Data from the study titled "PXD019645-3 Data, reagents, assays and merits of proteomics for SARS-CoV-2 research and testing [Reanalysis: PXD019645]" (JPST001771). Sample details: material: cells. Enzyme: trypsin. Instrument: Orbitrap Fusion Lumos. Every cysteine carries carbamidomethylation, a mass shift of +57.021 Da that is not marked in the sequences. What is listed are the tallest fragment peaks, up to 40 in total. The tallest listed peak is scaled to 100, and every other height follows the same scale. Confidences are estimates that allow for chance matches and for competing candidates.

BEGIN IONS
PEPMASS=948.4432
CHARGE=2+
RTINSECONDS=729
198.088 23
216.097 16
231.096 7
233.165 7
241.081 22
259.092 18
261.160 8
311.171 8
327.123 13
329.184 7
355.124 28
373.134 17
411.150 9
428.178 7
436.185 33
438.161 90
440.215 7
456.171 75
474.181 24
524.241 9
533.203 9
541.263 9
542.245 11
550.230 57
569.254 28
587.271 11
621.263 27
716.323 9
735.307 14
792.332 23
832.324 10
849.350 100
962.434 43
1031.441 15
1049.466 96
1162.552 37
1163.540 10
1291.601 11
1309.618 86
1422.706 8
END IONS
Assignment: EENTIFLSLGGNANCEK
Match confidence: confident
Other contenders: nothing close
Modifications: only the fixed ones
Elemental formula: C79H126N22O30S
Theoretical neutral mass: 1894.8731 Da
Precursor mass error: -0.7 ppm
Intensity explained: 83%
Bond coverage: 13 of 16
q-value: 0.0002
Peak annotations:
y8: 849.350
y10: 1049.466
y12: 1309.618
b4-H2O: 456.171
y4: 550.230
y9: 962.434
y11: 1162.552
y3: 436.185
b3-H2O: 355.124
b5-H2O: 569.254
y5: 621.263
b4: 474.181
NT-H2O internal: 198.088
y7: 792.332
b2-H2O: 241.081
b2: 259.092
b3: 373.134
NT internal: 216.097
y6: 735.307
b5: 587.271
y12-H2O: 1291.601
y8-NH3: 832.324
y4-NH3: 533.203
b6-H2O: 716.323
y13: 1422.706
NTI-H2O internal: 311.171
IF internal: 261.160
IF-CO internal: 233.165
NTI internal: 329.184
a2: 231.096